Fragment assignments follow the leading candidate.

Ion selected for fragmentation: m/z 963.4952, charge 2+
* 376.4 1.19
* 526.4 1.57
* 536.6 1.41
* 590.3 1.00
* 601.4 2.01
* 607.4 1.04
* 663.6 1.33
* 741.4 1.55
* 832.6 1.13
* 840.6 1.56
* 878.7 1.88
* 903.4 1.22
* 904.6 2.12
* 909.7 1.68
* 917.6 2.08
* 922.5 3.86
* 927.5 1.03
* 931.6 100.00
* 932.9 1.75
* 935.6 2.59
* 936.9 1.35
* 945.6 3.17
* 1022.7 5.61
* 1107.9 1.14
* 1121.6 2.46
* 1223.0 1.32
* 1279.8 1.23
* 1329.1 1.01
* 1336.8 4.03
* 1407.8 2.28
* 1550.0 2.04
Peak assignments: {"376.4": "y1 +K[+229.1629]", "878.7": "y6", "935.6": "y7 +G", "1022.7": "y8 +S", "1121.6": "y9 +V", "1336.8": "y12 +GGT", "1407.8": "y13 +A", "1550.0": "y15 +AA", "904.6": "b8", "917.6": "y7-H2O"}
Proposed peptide: [+229.1629]-M[+15.9949]AAAGGTVSGPSSAC[+57.0215]K[+229.1629] [very strong]
Modified residues: a TMT 6/10/11-plex tag on the N-terminus, oxidation on M1, carbamidomethylation on C15 and a TMT 6/10/11-plex tag on K16; Formula: C73[13C]8H138N20[15N]2O27S2; Error: +0.3 ppm; Cleavages seen: 8 of 15; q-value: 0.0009; Observed mass: 1924.976 Da; Order not fixed by the main ion series: G5-T7, P11-C15

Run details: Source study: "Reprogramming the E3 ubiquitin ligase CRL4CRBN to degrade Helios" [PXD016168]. The biological material was derived from Homo sapiens. Experimental condition: run type: fraction series; strain: Jurkat; material: cells; health: T-cell acute lymphoblastic leukemia cell line; time: 4 hours; tmt channels: vehicle (DMSO) x3, ALV1 1 µM, ALV2 1 µM; fraction: 21. The protein sample was treated with trypsin for digestion. Fragmentation by CID; spectra measured on Orbitrap Fusion Lumos. Expect fragment mass errors of up to 0.5 m/z.